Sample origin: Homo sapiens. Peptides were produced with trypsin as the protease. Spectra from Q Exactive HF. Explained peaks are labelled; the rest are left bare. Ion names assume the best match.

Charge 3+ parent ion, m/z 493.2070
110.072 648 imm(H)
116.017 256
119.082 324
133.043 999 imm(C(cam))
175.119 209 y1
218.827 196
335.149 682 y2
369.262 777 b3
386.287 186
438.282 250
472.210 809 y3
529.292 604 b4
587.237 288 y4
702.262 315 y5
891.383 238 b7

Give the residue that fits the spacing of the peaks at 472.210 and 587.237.
Measured gap 115.027 versus residue mass 115.027: a match to aspartate (D).

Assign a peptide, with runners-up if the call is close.
RVLC[Carbamidomethyl]C[Carbamidomethyl]SDDHC[Carbamidomethyl]R 99%